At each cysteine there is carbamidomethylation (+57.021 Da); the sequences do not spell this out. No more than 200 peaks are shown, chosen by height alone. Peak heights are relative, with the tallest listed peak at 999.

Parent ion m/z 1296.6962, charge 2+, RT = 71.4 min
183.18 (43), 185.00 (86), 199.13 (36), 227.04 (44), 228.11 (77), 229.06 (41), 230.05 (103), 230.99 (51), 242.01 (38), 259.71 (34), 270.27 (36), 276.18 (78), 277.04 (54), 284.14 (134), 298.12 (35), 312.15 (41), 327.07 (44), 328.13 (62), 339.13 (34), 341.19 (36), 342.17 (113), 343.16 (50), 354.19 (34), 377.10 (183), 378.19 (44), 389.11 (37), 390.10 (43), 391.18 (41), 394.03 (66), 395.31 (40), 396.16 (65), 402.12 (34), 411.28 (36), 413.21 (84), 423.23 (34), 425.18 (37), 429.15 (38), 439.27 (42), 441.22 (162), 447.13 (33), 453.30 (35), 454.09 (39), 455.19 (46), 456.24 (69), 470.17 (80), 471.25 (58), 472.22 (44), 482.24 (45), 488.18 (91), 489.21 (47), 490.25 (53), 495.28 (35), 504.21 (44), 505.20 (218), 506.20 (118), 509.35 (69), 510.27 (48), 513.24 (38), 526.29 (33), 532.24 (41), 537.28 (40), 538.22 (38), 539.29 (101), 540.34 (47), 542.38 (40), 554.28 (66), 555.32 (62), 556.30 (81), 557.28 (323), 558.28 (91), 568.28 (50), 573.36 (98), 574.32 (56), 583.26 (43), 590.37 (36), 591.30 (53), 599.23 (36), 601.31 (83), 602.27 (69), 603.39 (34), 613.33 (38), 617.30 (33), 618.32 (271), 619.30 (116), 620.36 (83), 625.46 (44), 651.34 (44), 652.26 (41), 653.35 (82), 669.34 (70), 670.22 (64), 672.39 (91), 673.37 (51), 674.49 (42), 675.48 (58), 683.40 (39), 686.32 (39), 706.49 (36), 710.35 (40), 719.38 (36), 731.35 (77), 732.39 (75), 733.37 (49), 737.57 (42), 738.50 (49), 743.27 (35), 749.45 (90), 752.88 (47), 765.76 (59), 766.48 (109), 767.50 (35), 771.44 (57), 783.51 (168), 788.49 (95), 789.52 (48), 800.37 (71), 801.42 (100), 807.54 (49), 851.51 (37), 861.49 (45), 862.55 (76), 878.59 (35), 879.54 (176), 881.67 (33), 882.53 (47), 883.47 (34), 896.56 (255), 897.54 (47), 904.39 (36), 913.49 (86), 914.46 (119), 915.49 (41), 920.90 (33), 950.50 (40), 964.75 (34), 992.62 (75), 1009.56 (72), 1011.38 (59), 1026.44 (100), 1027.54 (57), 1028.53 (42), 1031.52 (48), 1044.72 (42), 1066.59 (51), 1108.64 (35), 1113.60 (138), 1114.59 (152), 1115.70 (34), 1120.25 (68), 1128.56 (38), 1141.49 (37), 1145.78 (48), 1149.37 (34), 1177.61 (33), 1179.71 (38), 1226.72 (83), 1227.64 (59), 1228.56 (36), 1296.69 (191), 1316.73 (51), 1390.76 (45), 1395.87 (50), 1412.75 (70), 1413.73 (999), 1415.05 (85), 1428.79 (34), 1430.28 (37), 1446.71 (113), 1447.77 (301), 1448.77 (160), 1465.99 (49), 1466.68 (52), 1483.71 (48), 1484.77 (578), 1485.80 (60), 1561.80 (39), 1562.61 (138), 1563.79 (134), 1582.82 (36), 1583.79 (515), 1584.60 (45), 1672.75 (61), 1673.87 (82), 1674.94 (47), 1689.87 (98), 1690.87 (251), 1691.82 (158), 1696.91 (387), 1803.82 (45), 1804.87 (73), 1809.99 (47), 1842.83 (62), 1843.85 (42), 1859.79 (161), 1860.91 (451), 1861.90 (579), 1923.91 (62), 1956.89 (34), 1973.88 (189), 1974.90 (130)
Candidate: INNVIDNLIVAPGTFEVQIEEVR(+10)
Conf.: confident
Next best: none found
Molecular formula: C109[13C]6H188N26[15N]4O37; Precursor mass error: -2.2 ppm; Explained intensity: 27%; Bond coverage: 14 of 22; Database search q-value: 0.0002; From protein: Interleukin enhancer-binding factor 2 (ILF2, Q12905); Residues: 81-103; Taxon: Homo sapiens; Measured neutral mass: 2591.378 Da; Order taken from the database: I1-N2, N7-L8, P12-E16, V17-I19
Peak identities:
  185.00 y1
  284.14 y2
  413.21 y3
  542.38 y4
  882.53 y7
  1413.73 y12
  1484.77 y13
  1583.79 y14
  1696.91 y15
  228.11 b2
  342.17 b3
  441.22 b4
  554.28 b5
  669.34 b6
  896.56 b8
  1009.56 b9
  1108.64 b10
  1179.71 b11
  423.23 b4-H2O
  537.28 b5-NH3
  651.34 b6-H2O
  879.54 b8-NH3
  992.62 b9-NH3
  526.29 a5
  766.48 y6-NH3 or b7-NH3
  783.51 y6 or b7
  883.47 y7 isotope
  897.54 b8 isotope
  1485.80 y13 isotope
  1584.60 y14 isotope

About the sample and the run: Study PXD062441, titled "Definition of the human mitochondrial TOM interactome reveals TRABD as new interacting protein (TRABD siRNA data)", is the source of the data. The sample comes from Homo sapiens. Sample details: strain: HEK293 Flp-In T-REx; material: whole cell lysate; medium: SILAC DMEM high glucose with 10% dialyzed FBS; time: 72 h after siRNA transfection; silac mix: TRABD siRNA versus non-targeting siRNA. The digest was prepared with trypsin. Setup: Orbitrap Ascend, HCD. Expect fragment mass errors of up to 0.5 m/z.